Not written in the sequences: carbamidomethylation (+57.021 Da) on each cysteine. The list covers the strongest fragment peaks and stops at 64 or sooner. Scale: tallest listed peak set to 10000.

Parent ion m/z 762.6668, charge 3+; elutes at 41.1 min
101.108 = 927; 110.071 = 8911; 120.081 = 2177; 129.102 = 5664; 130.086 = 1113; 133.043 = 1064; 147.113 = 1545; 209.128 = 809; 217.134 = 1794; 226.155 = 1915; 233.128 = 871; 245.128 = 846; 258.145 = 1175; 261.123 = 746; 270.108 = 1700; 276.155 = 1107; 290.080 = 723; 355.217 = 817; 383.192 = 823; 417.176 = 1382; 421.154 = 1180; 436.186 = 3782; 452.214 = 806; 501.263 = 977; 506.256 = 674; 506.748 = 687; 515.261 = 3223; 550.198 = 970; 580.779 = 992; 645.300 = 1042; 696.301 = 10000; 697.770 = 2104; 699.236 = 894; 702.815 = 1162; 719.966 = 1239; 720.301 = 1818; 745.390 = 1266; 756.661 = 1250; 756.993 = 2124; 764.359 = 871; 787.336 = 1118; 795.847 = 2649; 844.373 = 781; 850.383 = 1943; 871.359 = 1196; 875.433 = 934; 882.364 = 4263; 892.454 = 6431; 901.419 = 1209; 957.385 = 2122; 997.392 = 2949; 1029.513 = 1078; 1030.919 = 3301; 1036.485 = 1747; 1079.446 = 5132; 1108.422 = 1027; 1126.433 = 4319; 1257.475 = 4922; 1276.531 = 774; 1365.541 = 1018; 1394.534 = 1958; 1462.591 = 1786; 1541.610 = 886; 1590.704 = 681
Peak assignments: 147.113 is y1 +K, 276.155 is y2 +E, 436.186 is y3 +C, 696.301 is y5 +PY, 882.364 is y7 +GE, 997.392 is y8 +D, 1126.433 is y9 +E, 1257.475 is y10 +M, 1394.534 is y11 +H, 697.770 is y11(2+), 1541.610 is y12 +F, 871.359 is y14(2+) +SL, 957.385 is y16(2+) +GN(+0.98), 1030.919 is y17(2+) +F, 1079.446 is y18(2+) +P, 719.966 is y18(3+), 226.155 is b2 +KP, 745.390 is b7, 892.454 is b8 +F, 1029.513 is b9 +H, 515.261 is b9(2+), 580.779 is b10(2+) +M, 645.300 is b11(2+) +E, 702.815 is b12(2+) +D, 795.847 is b14(2+) +GE, 844.373 is b15(2+) +P, 129.102 is y1-H2O, 130.086 is y1-NH3, 258.145 is y2-H2O, 1108.422 is y9-H2O, 209.128 is b2-NH3, 875.433 is b8-NH3, 506.256 is b9-H2O(2+), 506.748 is b9-NH3(2+), 787.336 is b14-NH3(2+), 101.108 is a1, 756.661 is precursor-H2O(3+), 756.993 is precursor-NH3(3+), 217.134 is int PF-CO, 233.128 is int PY-CO, 245.128 is int PF, 261.123 is int PY, 290.080 is int CE, 417.176 is int PFGN(+0.98), 421.154 is int PYC, 550.198 is int EPYC, 110.071 is Imm-H, 120.081 is Imm-F, 133.043 is Imm-C(cam), 720.301 is y18(3+) isotope
Proposed sequence: KPFGN(+0.98)SLFHMEDGEPYCEK - 98%
Calculated monoisotopic mass: 2284.9769 Da; Mass error: +0.7 ppm; Share of listed intensity explained: 87%; Bonds covered: 15 of 18; Protein: LIM domain-binding protein 3 (LDB3, O75112); Protein's organism: Homo sapiens; Precursor neutral mass: 2284.979 Da; Stretches of unproven order: G4-N5, S6-L7, G13-E14

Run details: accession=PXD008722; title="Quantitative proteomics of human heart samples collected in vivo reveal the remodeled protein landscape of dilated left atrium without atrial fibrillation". Source organism: Homo sapiens. Proteins were subjected to digestion with trypsin. Run on Q Exactive, fragmented with HCD.